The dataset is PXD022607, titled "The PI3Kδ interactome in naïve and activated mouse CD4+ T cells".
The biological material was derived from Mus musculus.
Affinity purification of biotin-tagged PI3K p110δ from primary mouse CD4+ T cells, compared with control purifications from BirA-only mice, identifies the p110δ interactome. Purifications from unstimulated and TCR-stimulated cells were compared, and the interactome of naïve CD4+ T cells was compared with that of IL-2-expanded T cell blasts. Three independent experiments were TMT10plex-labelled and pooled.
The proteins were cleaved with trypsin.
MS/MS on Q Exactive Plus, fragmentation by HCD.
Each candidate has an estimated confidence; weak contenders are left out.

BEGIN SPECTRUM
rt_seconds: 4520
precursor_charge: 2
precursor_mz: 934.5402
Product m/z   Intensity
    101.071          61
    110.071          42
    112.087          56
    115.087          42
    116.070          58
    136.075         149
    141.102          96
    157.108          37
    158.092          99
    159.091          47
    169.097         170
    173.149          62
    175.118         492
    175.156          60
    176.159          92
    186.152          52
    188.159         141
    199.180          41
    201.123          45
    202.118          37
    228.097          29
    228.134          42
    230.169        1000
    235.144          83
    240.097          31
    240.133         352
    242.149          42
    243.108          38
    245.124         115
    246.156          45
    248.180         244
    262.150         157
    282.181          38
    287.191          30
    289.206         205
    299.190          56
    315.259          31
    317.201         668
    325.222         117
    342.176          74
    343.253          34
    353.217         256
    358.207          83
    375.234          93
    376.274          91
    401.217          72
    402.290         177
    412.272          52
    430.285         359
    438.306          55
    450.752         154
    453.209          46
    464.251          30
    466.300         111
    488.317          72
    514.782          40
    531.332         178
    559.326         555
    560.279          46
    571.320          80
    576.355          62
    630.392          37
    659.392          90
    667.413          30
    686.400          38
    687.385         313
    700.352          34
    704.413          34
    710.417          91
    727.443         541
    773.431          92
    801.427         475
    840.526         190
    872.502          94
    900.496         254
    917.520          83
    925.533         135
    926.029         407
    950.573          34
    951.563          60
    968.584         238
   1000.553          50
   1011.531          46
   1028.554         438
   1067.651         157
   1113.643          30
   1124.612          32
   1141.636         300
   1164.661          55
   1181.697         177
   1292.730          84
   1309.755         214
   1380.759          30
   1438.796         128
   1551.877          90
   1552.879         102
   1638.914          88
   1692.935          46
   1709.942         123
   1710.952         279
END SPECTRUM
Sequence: (+229.16)-SLEQNVQLPAALLSR
How sure: 99%
Could also be: none
PTMs: a TMT 6/10/11-plex tag on the N-terminus
Molecular formula: C79[13C]4H143N22[15N]O25
Calculated mass: 1867.0730 Da
Share of listed intensity explained: 76%
Bond coverage: 13 of 14
Observed mass: 1867.066 Da
Order taken from the database: none
Annotation:
175.118,y1
262.150,y2
375.234,y3
488.317,y4
630.392,y6
727.443,y7
840.526,y8
968.584,y9
1067.651,y10
1181.697,y11
1438.796,y13
1551.877,y14
317.201,b1
430.285,b2
559.326,b3
687.385,b4
801.427,b5
900.496,b6
1028.554,b7
1141.636,b8
1380.759,b11
157.108,y1-18
158.092,y1-17
245.124,y2-17
358.207,y3-17
710.417,y7-17
950.573,y9-18
951.563,y9-17
1164.661,y11-17
412.272,b2-18
1011.531,b7-17
1124.612,b8-17
289.206,a1
402.290,a2
531.332,a3
659.392,a4
773.431,a5
872.502,a6
1000.553,a7
1113.643,a8
925.533,prec-18^2
926.029,prec-17^2
141.102,internal PA-28
169.097,internal PA
201.123,internal LS
228.134,internal VQ
240.133,internal PAA
242.149,internal QL
243.108,internal QN
282.181,internal LPA
342.176,internal QNV
353.217,internal LPAA
466.300,internal PAALL
101.071,immonium Q
112.087,immonium R-17
230.169,whole tag
1552.879,y14 M+1